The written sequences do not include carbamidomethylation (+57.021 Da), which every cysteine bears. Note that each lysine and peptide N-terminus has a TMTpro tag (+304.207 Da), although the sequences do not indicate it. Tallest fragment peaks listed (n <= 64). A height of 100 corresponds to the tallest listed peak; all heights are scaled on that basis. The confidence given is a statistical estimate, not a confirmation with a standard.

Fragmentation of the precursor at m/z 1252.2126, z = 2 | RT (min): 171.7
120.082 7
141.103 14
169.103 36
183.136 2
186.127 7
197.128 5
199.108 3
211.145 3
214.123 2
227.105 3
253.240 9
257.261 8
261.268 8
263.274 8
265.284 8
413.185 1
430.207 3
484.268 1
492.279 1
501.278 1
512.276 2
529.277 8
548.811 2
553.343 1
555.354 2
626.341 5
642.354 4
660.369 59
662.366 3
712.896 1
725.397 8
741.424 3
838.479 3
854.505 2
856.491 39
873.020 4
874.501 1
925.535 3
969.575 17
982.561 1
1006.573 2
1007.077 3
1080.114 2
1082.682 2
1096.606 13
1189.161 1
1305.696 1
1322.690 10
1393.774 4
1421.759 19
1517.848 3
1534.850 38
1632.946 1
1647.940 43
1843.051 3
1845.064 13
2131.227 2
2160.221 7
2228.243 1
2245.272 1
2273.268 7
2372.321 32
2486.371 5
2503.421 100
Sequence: HIADLAGNPEVILPVPAFNVI
Match confidence: 99%
Mods: only the fixed ones; Mass error: -2.6 ppm; Explained intensity: 70%; Termini: one end was not made by the enzyme; Stretches of unproven order: H1-I2, A3-D4, P9-E10, P14-V15, P16-A17
Explained peaks: immonium F 120.082; int. PV 197.128; int. LP 211.145; int. PAFN 430.207; y4 492.279; int. PAFNV 529.277; b2 555.354; y6 660.369; b4 741.424; b5 854.505; y8 856.491; b6 925.535; y9 969.575; b7 982.561; b17(2+) 1006.573; b17(2+) M+1 1007.077; b18(2+) 1080.114; b8 1096.606; b10 1322.690; a11 1393.774; b11 1421.759; b12-NH3 1517.848; b12 1534.850; b13 1647.940; a19 2245.272; b19 2273.268; b20 2372.321; prec 2503.421

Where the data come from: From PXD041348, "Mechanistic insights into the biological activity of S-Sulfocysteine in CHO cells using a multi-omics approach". The sample is from Cricetulus griseus. Recorded for this sample: run type: fraction series; strain: CHO-K1 GS; material: cells; extract: tryptic peptides, high pH reversed-phase fraction; fraction: fraction 3. Digestion of the proteins employed trypsin. MS instrument: timsTOF Pro.